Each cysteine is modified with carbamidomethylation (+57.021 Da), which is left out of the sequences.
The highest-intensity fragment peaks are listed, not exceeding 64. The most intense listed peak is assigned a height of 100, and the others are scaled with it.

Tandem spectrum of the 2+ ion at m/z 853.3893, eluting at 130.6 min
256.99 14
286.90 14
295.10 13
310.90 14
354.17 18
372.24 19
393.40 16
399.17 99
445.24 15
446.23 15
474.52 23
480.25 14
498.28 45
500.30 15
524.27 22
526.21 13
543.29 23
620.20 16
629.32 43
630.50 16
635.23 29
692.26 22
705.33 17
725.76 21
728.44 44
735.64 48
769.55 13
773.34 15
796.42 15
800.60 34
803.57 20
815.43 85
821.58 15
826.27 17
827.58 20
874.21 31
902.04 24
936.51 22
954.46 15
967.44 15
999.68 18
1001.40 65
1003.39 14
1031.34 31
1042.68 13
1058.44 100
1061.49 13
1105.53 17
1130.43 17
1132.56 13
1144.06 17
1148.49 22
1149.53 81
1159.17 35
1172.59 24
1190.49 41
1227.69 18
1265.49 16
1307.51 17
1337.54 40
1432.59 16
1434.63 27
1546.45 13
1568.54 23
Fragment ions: y2-NH3+ = 295.10, y3+ = 399.17, y4-H2O+ = 480.25, y4+ = 498.28, a5+ = 620.20, y5+ = 629.32, y5+ isotope = 630.50, b6+ = 705.33, y6+ = 728.44, y7+ = 815.43, y8+ = 1001.40, y9+ = 1058.44, y10+ = 1172.59, b10-H2O+ = 1190.49, b11+ = 1307.51, y12+ = 1432.59
Suggested sequence: LCMENGWSVMVSHR, confident
Formula: C71H112N22O21S3
Monoisotopic mass: 1704.7535 Da
Share of listed intensity explained: 39%
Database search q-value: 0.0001
Observed mass: 1704.764 Da
Residues the ladder does not order: L1-C2, M3-E4, S12-R14

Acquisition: The sample was sourced from Leishmania donovani. Conditions of this sample: strain: HU3; material: promastigote cells; time: mid-logarithmic growth phase; medium: RPMI with 10% fetal bovine serum and hemin. Protease for the digest: trypsin. The peptides were measured on LTQ Orbitrap Velos. Low-resolution MS/MS; allow 0.5 m/z on fragment masses.